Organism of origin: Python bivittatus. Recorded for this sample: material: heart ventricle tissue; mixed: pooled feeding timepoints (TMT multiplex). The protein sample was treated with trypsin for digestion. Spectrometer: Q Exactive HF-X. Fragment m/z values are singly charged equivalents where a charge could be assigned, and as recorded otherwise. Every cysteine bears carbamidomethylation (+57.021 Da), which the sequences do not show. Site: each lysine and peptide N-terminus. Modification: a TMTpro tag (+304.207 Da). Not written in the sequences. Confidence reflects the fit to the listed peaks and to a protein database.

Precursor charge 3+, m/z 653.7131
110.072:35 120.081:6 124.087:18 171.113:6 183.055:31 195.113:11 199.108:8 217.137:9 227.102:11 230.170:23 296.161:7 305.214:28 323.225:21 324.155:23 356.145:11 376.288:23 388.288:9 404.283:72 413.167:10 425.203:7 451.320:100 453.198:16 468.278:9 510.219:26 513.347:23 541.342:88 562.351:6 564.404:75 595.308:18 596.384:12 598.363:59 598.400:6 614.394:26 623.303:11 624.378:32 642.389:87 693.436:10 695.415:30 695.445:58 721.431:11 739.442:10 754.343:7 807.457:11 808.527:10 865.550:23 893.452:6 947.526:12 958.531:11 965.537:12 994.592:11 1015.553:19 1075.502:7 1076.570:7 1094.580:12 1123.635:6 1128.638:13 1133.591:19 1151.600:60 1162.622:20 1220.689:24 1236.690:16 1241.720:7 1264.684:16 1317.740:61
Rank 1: VHTPPEEGLMLK
Probability correct: 0.99
Calculated monoisotopic mass: 1958.1156 Da | Error: +0.9 ppm | Protein: Protein-glutamine gamma-glutamyltransferase 2 (TGM2, A0A9F3QUC0) | Residues whose order the peaks leave open: none
Annotation: 110.07: immonium H, 171.11: int GL, 195.11: int PP, 199.11: int TP, 227.10: int PE, 296.16: int TPP, 305.21: tag ion, 324.16: int PPE, 356.15: int PEE, 376.29: a1, 404.28: b1, 413.17: int PEEG, 425.20: int TPPE, 451.32: y1, 453.20: int PPEE, 510.22: int PPEEG, 513.35: a2, 541.34: b2, 564.40: y2, 614.39: a3, 623.30: int PPEEGL, 624.38: b3-H2O, 642.39: b3, 695.45: y3, 721.43: b4-H2O, 739.44: b4, 808.53: y4, 865.55: y5, 947.53: b6-H2O, 965.54: b6, 994.59: y6, 1076.57: b7-H2O, 1094.58: b7, 1123.64: y7, 1133.59: b8-H2O, 1151.60: b8, 1220.69: y8, 1236.69: a9, 1264.68: b9, 1317.74: y9